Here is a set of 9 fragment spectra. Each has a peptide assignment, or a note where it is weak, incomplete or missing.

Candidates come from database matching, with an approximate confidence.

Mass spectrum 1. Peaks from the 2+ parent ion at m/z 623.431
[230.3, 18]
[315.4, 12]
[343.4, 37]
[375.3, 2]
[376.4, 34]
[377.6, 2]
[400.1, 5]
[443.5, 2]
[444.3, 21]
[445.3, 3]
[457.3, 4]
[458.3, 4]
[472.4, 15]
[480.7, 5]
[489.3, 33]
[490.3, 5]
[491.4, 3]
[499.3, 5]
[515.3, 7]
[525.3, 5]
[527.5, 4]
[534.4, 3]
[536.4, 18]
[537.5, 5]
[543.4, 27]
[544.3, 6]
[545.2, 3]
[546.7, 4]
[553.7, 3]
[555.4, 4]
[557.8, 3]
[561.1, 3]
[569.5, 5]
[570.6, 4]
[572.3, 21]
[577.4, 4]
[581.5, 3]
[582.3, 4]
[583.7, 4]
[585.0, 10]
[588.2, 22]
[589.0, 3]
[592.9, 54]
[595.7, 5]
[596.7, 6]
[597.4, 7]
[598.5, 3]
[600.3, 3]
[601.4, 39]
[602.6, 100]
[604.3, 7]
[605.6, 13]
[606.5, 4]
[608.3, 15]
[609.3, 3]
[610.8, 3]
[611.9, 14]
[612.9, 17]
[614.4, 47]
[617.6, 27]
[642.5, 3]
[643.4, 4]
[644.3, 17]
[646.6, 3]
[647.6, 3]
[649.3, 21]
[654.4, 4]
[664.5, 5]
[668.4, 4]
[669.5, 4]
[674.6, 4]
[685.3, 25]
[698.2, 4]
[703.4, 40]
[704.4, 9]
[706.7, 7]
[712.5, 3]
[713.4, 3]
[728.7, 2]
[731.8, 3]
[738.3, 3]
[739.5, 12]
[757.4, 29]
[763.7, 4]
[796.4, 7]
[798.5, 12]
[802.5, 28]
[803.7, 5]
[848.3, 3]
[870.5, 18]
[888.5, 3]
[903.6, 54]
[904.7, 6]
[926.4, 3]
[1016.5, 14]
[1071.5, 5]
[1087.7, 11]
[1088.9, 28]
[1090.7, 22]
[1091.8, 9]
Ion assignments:
y6	903.6
parent-H2O²⁺	614.4
y4	703.4
b1	343.4
y1	376.4
y2	489.3
b5	757.4
y5	802.5
b3	543.4
b2	444.3
b6	870.5
b4	644.3
y2-NH3	472.4
b5-H2O	739.5
a1	315.4
y4 13C	704.4
a3	515.3
b3 13C	544.3
y6 13C	904.7
y2 13C	490.3
y5 13C	803.7
b3-H2O	525.3
b2 13C	445.3
Shortlist:
  (+229.16)-LTVTIIK(+229.16) [85%]
  something else [15%]

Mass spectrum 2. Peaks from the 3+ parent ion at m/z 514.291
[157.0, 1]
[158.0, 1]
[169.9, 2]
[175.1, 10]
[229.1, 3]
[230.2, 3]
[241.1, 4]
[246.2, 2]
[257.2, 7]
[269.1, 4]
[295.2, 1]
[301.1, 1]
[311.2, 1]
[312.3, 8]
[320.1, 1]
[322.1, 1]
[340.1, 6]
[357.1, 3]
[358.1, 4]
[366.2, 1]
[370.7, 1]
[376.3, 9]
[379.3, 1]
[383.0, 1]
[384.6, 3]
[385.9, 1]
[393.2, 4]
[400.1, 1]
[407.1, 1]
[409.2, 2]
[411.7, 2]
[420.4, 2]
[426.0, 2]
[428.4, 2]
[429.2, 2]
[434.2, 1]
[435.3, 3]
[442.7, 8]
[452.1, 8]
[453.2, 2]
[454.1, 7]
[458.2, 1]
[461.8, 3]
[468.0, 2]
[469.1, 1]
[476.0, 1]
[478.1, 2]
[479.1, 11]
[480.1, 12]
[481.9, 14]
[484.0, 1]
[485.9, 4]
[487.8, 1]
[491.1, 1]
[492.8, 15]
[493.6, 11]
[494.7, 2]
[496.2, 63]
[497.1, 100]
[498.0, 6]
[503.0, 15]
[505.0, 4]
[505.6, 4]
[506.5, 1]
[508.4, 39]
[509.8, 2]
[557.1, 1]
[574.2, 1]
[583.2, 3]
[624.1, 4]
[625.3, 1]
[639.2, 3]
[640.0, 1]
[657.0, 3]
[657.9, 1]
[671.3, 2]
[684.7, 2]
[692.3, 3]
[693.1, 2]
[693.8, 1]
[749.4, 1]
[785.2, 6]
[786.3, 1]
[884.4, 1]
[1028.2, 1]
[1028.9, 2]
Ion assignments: none
Shortlist: none found

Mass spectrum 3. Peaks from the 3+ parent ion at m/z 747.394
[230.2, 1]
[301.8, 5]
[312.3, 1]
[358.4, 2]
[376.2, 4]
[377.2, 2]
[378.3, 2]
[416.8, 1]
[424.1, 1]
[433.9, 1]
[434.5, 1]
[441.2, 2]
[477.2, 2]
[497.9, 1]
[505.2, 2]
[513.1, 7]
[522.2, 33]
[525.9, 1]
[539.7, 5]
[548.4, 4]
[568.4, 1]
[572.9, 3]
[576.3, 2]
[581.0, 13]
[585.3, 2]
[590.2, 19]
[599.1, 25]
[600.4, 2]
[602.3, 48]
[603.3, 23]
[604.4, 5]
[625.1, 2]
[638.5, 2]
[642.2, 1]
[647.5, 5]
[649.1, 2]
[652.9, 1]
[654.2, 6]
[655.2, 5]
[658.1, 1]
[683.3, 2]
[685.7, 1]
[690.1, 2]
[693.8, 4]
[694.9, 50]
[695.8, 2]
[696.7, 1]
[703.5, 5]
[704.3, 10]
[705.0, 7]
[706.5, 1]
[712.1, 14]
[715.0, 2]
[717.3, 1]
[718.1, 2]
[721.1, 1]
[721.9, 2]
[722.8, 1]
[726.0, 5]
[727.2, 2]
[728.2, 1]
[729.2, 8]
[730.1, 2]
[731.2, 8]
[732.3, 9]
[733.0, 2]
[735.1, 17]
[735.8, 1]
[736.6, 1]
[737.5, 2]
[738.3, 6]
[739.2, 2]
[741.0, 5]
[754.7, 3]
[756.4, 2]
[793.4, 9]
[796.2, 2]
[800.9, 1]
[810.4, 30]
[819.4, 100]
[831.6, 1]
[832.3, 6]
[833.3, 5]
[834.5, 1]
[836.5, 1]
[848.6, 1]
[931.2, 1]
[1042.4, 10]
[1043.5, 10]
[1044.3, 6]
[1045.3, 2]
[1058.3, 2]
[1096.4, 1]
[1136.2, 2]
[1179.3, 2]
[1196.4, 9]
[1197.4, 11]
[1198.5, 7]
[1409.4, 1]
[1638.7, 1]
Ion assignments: none
Shortlist: no confident match

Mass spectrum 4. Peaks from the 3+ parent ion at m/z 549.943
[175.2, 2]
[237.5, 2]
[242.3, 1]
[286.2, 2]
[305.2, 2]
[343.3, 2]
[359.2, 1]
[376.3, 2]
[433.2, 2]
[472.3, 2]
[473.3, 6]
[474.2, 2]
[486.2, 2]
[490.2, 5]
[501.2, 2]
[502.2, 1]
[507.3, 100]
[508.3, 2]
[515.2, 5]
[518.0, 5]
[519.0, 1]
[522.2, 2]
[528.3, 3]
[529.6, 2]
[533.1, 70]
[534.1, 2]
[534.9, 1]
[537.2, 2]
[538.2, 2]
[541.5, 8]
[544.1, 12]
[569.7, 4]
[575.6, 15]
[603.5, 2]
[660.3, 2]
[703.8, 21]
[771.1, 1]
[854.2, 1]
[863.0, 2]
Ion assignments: none
Shortlist: none found

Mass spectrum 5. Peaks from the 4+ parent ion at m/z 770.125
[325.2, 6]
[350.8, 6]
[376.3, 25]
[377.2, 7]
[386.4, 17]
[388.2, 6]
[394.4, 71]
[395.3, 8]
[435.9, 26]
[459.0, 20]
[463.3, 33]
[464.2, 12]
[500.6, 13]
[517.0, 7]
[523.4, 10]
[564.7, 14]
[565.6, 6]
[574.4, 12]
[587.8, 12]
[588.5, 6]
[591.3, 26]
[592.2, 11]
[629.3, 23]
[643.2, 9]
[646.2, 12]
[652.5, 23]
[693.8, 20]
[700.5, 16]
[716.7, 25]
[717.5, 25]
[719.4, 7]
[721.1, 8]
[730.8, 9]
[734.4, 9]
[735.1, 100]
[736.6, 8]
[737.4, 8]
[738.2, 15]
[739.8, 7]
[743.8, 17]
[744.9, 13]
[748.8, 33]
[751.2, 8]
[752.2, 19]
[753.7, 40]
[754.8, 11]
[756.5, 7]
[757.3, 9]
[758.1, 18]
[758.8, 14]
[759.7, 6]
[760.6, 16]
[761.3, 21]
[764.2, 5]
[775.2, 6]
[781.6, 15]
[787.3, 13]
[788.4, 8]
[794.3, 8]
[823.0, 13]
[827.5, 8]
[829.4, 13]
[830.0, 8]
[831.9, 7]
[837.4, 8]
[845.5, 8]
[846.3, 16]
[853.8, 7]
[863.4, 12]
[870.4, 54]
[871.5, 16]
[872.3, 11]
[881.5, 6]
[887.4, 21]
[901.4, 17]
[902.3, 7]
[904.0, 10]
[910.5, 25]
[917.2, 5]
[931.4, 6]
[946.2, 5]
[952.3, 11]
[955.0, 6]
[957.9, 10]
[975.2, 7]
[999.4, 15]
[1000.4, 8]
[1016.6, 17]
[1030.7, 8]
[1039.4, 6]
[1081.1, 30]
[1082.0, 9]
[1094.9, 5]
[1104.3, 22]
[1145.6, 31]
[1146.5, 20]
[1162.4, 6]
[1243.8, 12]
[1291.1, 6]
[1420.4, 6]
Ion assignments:
y5²⁺	394.4
b7	870.4
y2	463.3
b18²⁺	1145.6
b17²⁺	1081.1
y3	591.3
y13²⁺	910.5
y1	376.3
y9²⁺	652.5
b4 or b10²⁺	629.3
b14²⁺	887.4
b11²⁺	693.8
b16²⁺	1016.6
b5	700.5
y12²⁺	846.3
b7 13C	871.5
b8	999.4
y11²⁺	781.6
b12²⁺	758.8
b13²⁺	823.0
y5	787.3
y8²⁺	587.8
b20²⁺	1243.8
y2 13C	464.2
y3 13C	592.2
b15²⁺	952.3
y7²⁺	523.4
b8 13C	1000.4
y5 13C	788.4
y1 13C	377.2
y15²⁺	1039.4
y16-H2O²⁺	1094.9
Shortlist:
  (+229.16)-ALSQAAVEEEEEEEEEEEPVQSK(+229.16) selected as M+1 [90%]

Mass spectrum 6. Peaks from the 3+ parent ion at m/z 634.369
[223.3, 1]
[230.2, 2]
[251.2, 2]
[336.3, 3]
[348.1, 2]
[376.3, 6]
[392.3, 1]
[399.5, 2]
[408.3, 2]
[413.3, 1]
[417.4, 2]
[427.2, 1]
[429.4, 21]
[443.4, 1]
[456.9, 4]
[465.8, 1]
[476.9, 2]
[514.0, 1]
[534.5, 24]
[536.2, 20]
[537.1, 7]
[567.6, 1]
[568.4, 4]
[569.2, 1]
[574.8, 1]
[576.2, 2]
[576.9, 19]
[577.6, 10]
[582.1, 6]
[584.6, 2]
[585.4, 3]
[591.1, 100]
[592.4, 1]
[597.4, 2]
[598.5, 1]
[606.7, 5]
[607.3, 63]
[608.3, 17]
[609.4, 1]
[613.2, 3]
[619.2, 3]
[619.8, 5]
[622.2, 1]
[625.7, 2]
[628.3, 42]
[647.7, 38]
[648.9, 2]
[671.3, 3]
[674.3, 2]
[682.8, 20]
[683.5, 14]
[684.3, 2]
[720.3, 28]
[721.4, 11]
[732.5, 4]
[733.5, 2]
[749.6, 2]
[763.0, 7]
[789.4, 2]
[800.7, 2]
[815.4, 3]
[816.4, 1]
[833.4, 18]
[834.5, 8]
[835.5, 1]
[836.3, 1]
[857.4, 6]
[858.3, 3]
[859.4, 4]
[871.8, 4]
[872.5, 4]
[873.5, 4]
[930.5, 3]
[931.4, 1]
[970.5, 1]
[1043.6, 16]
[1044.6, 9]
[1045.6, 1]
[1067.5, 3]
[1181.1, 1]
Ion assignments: none
Shortlist: no confident match

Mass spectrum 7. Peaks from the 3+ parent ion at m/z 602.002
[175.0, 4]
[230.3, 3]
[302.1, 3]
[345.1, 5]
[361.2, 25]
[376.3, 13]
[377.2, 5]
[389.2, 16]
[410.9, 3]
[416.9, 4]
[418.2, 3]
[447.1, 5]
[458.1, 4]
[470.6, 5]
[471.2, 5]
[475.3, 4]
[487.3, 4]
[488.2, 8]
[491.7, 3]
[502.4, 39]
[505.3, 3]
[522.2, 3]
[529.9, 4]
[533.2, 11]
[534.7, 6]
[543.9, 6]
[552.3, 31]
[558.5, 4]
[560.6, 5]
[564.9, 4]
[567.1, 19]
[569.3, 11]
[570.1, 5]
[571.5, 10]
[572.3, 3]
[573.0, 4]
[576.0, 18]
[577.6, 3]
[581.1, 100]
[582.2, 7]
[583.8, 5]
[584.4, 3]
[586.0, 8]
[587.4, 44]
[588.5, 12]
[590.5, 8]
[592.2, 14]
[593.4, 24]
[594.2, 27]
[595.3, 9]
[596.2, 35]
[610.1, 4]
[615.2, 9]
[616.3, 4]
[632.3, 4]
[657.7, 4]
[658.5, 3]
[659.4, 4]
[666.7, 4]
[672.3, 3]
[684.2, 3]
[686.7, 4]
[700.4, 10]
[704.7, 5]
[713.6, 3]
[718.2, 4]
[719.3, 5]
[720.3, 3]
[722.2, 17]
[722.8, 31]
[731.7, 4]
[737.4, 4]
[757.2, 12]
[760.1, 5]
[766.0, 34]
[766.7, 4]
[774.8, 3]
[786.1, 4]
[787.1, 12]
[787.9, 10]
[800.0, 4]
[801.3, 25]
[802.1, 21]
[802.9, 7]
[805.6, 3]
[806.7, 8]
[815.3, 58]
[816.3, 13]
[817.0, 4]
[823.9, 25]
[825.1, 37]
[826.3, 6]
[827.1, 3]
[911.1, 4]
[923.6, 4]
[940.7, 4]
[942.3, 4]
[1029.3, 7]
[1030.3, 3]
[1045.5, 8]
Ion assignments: none
Shortlist: unidentified

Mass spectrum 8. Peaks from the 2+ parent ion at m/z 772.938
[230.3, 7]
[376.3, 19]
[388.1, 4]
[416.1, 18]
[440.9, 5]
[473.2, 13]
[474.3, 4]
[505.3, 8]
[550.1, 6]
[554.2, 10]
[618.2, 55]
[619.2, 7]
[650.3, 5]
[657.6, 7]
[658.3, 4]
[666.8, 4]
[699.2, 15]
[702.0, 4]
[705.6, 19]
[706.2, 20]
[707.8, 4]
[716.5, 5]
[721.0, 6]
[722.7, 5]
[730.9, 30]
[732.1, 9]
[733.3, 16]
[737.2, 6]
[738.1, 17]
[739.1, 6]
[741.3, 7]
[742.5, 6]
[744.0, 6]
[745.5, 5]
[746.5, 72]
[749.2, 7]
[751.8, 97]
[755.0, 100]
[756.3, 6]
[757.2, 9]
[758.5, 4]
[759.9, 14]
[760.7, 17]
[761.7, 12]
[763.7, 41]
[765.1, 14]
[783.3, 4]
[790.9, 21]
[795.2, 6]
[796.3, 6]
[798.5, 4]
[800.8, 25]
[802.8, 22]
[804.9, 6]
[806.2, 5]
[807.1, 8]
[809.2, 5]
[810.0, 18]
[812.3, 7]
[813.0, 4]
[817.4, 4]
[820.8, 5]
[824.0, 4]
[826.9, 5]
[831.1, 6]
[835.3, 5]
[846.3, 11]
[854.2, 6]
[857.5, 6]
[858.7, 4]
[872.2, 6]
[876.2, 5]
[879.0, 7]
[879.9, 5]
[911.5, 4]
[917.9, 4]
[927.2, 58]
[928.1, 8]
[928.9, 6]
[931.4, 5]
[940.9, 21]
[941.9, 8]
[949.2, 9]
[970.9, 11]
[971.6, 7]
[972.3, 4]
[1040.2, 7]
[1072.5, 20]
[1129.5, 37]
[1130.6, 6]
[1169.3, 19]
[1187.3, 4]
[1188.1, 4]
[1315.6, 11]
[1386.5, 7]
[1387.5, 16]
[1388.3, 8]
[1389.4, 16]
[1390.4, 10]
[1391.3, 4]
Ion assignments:
b6	927.2
y3	618.2
parent-H2O²⁺	763.7
y8	1129.5
y7	1072.5
y1	376.3
b8	1169.3
b1	416.1
y4	733.3
b4	699.2
b2	473.2
y5	846.3
b6 13C	928.1
y2	505.3
b5	812.3
y3 13C	619.2
y8 13C	1130.6
a1	388.1
b2 13C	474.3
Shortlist:
  (+229.16)-WGPELDIEK(+229.16) [80%]
  something else [20%]

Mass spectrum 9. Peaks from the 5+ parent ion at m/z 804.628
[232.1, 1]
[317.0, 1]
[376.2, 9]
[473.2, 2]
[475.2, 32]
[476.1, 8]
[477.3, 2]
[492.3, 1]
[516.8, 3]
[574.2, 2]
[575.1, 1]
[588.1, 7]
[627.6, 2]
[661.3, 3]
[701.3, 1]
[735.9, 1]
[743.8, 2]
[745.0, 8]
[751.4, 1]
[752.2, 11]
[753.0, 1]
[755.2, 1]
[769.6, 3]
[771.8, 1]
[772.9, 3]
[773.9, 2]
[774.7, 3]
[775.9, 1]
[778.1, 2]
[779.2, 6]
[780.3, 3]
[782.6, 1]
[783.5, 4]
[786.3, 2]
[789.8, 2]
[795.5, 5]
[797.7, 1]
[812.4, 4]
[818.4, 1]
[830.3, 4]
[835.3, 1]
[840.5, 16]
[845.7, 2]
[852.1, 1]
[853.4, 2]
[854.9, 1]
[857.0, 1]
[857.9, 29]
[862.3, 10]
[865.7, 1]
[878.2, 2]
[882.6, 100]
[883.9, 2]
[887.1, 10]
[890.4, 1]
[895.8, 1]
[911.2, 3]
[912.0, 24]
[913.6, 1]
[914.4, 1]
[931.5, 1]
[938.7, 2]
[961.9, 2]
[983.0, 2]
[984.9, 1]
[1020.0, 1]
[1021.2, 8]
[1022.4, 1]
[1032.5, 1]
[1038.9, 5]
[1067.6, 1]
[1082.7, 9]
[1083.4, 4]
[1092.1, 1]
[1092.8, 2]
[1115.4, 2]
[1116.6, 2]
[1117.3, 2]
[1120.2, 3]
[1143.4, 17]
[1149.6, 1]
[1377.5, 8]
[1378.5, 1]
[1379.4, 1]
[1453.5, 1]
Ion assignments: none
Shortlist: no reliable match

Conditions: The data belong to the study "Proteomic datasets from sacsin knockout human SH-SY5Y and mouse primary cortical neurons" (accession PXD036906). This one is from Mus musculus. Digestion protease: trypsin. The technique used to fragment the peptides was CID. The fragment scans are low resolution (about ±0.5 m/z).